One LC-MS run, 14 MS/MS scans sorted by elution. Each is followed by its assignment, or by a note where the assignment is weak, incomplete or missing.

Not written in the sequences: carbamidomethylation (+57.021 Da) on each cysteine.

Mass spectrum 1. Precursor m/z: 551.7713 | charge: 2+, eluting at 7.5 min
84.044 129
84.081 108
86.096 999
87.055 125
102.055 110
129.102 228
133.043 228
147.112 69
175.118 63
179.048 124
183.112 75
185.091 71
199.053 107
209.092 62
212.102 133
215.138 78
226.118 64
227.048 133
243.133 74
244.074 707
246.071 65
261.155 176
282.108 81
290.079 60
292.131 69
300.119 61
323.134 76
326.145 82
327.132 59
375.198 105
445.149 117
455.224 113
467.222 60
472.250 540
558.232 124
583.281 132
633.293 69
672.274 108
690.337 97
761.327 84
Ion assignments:
imm E-H2O: 84.044
imm K-NH3: 84.081
imm L/I: 86.096
imm E: 102.055
y1-H2O: 129.102
y1: 147.112
a2: 185.091
b3-H2O: 282.108
b3: 300.119
y8: 690.337
Candidate: DPSLGAGEAASK
Reliability: 90%
Modified residues: none
Mass error: -2.0 ppm
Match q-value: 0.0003
Measured neutral mass: 1101.528 Da

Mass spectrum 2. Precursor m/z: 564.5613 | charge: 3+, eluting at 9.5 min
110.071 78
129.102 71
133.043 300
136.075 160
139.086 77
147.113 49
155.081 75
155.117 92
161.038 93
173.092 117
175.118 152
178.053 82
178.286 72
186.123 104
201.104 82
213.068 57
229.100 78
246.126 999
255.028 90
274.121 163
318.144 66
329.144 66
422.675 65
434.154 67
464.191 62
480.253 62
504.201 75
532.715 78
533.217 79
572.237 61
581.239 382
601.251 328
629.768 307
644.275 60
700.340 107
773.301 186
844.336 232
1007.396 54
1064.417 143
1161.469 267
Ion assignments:
imm H: 110.071
a1: 133.043
imm Y: 136.075
internal PG: 155.081
y1: 175.118
a2: 246.126
b2: 274.121
internal PGY: 318.144
y7 2+: 422.675
b3: 434.154
y3: 464.191
y8 2+: 504.201
y9 2+: 532.715
y9 2+ M+1: 533.217
y10-H2O 2+: 572.237
y10 2+: 581.239
y4: 601.251
y11 2+: 629.768
y6: 773.301
y7: 844.336
y8: 1007.396
y9: 1064.417
y10: 1161.469
Candidate: CICPPGYAGDHCER
Reliability: 99%
Modified residues: only the fixed ones
Mass error: -1.7 ppm
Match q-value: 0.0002
Measured neutral mass: 1690.662 Da

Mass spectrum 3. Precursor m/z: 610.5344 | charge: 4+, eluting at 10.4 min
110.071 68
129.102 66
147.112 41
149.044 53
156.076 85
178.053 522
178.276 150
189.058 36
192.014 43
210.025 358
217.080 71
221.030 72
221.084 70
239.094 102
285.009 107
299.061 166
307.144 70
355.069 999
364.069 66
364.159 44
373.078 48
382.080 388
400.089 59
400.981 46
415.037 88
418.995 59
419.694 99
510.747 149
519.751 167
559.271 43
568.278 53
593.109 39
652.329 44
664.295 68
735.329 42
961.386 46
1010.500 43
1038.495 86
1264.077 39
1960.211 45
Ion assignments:
imm H: 110.071
y1-H2O: 129.102
y1: 147.112
y2: 307.144
b7 2+: 419.694
b9-H2O 2+: 510.747
b9 2+: 519.751
b10-H2O 2+: 559.271
b10 2+: 568.278
b12 2+: 652.329
y5: 664.295
y6: 735.329
a9: 1010.500
b9: 1038.495
Candidate: REQSHAEISPPAESGQAVEECK
Reliability: 90%
Modified residues: only the fixed ones
Mass error: -1.9 ppm
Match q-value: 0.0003
Measured neutral mass: 2438.108 Da

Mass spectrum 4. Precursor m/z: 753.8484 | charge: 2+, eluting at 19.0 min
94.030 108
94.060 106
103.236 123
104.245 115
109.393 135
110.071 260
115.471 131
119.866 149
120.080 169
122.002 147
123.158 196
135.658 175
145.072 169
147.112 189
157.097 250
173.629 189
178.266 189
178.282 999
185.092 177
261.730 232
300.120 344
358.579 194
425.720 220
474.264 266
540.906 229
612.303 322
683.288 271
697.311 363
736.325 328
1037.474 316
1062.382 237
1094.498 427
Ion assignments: no ion series assigned
Candidate: unknown
Measured neutral mass: 1505.682 Da

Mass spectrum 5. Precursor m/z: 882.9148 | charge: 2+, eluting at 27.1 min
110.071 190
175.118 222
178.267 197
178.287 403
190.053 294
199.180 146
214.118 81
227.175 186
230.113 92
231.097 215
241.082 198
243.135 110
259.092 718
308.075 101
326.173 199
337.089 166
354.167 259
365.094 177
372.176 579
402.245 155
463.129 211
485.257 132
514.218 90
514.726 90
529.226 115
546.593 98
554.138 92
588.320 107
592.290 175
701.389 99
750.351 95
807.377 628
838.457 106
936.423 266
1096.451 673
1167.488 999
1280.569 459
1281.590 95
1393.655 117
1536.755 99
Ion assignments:
y1: 175.118
internal IL-CO: 199.180
internal IL: 227.175
a2: 231.097
b2-H2O: 241.082
internal EI: 243.135
b2: 259.092
b3-H2O: 354.167
b3: 372.176
b4: 485.257
y5: 592.290
y7: 750.351
y8: 807.377
y9: 936.423
y10: 1096.451
y11: 1167.488
y12: 1280.569
y13: 1393.655
Candidate: EEILLACEGGTGTCVR
Reliability: 99%
Modified residues: only the fixed ones
Mass error: -1.8 ppm
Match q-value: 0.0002
Measured neutral mass: 1763.815 Da

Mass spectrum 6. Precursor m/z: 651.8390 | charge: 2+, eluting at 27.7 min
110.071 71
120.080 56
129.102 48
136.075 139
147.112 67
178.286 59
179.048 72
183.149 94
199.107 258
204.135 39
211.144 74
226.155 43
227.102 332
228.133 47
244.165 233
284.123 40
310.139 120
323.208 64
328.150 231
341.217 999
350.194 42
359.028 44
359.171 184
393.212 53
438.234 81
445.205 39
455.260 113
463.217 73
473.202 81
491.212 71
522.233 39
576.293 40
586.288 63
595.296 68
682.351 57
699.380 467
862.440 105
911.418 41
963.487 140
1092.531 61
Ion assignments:
imm F: 120.080
y1-H2O: 129.102
imm Y: 136.075
y1: 147.112
a2: 183.149
internal PE-CO: 199.107
b2: 211.144
y2-H2O: 226.155
internal PE: 227.102
y2: 244.165
internal PET-H2O: 310.139
y3-H2O: 323.208
internal PET: 328.150
y3: 341.217
y6 2+: 350.194
internal PFN: 359.171
y4-NH3: 438.234
y4: 455.260
internal PETY: 491.212
internal YPFN: 522.233
b5-H2O: 586.288
y10 2+: 595.296
y6-NH3: 682.351
y6: 699.380
y7: 862.440
y8: 963.487
y9: 1092.531
Candidate: IPETYPFNPPK
Reliability: 99%
Modified residues: none
Mass error: -1.6 ppm
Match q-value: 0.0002
Measured neutral mass: 1301.663 Da

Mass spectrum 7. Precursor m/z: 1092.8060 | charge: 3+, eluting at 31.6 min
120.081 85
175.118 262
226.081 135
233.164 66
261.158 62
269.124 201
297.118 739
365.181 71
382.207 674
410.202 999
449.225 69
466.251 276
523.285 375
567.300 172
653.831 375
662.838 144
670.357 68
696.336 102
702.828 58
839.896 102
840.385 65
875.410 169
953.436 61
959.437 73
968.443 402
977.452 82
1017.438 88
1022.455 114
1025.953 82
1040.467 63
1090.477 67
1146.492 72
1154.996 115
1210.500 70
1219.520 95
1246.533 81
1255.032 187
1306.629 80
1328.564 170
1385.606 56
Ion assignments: no ion series assigned
Candidate: no peptide assigned
Measured neutral mass: 3275.396 Da

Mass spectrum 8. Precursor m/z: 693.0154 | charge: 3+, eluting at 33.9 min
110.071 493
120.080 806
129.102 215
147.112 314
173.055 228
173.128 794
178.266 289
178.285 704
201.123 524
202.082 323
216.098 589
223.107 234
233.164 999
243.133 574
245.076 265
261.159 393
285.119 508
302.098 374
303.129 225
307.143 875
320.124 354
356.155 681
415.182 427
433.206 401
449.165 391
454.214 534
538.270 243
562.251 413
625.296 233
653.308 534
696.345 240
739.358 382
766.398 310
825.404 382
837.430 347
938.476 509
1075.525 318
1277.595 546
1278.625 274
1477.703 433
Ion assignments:
imm H: 110.071
imm F: 120.080
y1-H2O: 129.102
y1: 147.112
a2: 173.128
b2: 201.123
internal SN: 202.082
internal NT: 216.098
internal SNT-H2O: 285.119
internal SNT: 303.129
y2: 307.143
y3: 454.214
y9 2+: 538.270
y5: 653.308
y13 2+: 739.358
y6: 766.398
y7: 837.430
y8: 938.476
y9: 1075.525
y11: 1277.595
y13: 1477.703
Candidate: ISNTAISISDHTALAQFCK
Reliability: 99%
Modified residues: only the fixed ones
Mass error: -3.2 ppm
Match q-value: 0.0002
Measured neutral mass: 2076.024 Da

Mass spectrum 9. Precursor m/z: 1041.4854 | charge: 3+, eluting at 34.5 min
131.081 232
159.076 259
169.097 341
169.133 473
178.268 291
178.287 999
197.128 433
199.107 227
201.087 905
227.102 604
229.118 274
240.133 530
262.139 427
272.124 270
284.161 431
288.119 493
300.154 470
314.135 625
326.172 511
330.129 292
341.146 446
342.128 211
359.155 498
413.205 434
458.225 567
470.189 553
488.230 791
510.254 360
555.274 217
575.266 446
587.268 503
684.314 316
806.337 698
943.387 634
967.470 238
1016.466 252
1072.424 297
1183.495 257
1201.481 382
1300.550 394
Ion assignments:
b2-H2O: 169.097
b3-H2O: 240.133
y2: 262.139
internal AEA: 272.124
internal PVS: 284.161
internal SAE: 288.119
internal AEV: 300.154
internal SPE: 314.135
internal PEV: 326.172
internal EAE: 330.129
internal TQE-H2O: 341.146
internal PED: 342.128
internal TQE: 359.155
internal VSPE: 413.205
b5: 458.225
y4: 488.230
internal PVSPE: 510.254
internal PEVTQ: 555.274
y5: 575.266
b6: 587.268
y7: 806.337
y8: 943.387
y9: 1072.424
y10: 1201.481
y11: 1300.550
Candidate: VSAEAEVAPVSPEVTQEVVEEHCASPEDK
Reliability: 90%
Modified residues: only the fixed ones
Mass error: -1.7 ppm
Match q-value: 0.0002
Measured neutral mass: 3121.434 Da

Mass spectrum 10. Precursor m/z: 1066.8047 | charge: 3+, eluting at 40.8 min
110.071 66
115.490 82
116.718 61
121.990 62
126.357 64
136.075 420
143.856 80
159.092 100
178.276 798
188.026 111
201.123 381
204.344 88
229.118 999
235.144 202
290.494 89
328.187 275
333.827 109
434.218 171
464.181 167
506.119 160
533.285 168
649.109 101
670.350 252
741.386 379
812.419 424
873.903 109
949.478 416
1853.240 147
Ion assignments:
imm H: 110.071
imm Y: 136.075
imm W: 159.092
a2: 201.123
b2: 229.118
b3: 328.187
y3: 434.218
internal YDGQ: 464.181
internal CDDD: 506.119
y4: 533.285
y5: 670.350
y6: 741.386
y7: 812.419
y8: 949.478
Candidate: VEVYYDGQWGTVCDDDFSIHAAHVVCR
Reliability: 90%
Modified residues: only the fixed ones
Mass error: -1.5 ppm
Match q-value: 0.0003
Measured neutral mass: 3197.392 Da

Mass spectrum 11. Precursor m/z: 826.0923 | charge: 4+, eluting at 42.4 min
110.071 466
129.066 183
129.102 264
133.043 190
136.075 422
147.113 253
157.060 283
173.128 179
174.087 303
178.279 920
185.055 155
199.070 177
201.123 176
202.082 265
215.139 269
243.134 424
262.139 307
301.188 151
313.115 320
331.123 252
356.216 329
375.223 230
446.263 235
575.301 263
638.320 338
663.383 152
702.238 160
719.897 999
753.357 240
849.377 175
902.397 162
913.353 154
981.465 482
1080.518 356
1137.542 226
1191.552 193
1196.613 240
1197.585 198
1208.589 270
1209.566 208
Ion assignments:
imm H: 110.071
y1-H2O: 129.102
imm C(cam): 133.043
imm Y: 136.075
y1: 147.113
a2: 174.087
b2-NH3: 185.055
b2: 202.082
y2: 262.139
y3: 375.223
y4: 446.263
y5: 575.301
y8-NH3: 981.465
Candidate: NSDSECPLSHDGYCLHDGVCM[Oxidation]YIEALDK
Reliability: 60%
Measured neutral mass: 3300.340 Da

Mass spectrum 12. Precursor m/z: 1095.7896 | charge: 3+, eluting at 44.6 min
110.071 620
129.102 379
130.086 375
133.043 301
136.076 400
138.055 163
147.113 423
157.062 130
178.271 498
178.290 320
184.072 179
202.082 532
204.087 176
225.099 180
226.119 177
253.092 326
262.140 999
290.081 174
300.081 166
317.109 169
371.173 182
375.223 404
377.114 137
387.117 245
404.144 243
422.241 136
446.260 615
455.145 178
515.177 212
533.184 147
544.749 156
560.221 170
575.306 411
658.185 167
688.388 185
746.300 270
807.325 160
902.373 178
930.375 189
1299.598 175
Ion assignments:
imm H: 110.071
y1-H2O: 129.102
y1-NH3: 130.086
imm C(cam): 133.043
imm Y: 136.076
y1: 147.113
b2-H2O: 184.072
b2: 202.082
internal SH: 225.099
internal HD: 253.092
y2: 262.140
internal EC: 290.081
b3-NH3: 300.081
b3: 317.109
internal CPL: 371.173
y3: 375.223
internal SEC: 377.114
b4-NH3: 387.117
b4: 404.144
y4: 446.260
internal CMY: 455.145
b5-H2O: 515.177
b5: 533.184
y5: 575.306
y6: 688.388
Candidate: NSDSECPLSHDGYCLHDGVCMYIEALDK
Reliability: 90%
Modified residues: only the fixed ones
Mass error: -1.5 ppm
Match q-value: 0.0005
Measured neutral mass: 3284.347 Da

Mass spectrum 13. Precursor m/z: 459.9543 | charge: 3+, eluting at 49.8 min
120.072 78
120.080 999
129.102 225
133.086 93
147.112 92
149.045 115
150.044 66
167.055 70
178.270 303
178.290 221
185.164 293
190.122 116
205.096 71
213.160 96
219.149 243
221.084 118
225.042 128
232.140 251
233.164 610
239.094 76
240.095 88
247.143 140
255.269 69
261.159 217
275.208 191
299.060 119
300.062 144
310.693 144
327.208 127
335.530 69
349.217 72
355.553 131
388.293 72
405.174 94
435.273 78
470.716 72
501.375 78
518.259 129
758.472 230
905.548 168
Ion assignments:
imm F: 120.080
y1-H2O: 129.102
y1: 147.112
a2: 233.164
b2: 261.159
y2: 275.208
y3: 388.293
internal FGAE: 405.174
y4: 501.375
y7: 758.472
y8: 905.548
Candidate: LFVLFGAEILKK
Reliability: 99%
Modified residues: none
Mass error: -1.5 ppm
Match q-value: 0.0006
Measured neutral mass: 1376.841 Da

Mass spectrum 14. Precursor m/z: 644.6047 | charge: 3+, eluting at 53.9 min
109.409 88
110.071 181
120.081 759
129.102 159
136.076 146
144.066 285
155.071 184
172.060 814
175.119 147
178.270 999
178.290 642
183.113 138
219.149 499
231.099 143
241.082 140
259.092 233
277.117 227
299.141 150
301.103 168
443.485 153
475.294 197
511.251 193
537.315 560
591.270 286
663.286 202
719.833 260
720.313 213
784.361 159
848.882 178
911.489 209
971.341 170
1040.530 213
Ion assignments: no ion series assigned
Candidate: unidentified
Measured neutral mass: 1930.792 Da

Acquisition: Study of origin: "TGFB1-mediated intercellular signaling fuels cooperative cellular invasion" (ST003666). The sample originates from Homo sapiens. Sample conditions: material: conditioned medium; strain: leader subpopulation. For digestion, trypsin was used. Fragmentation by HCD; spectra measured on Thermo Orbitrap Fusion Lumos Tribrid.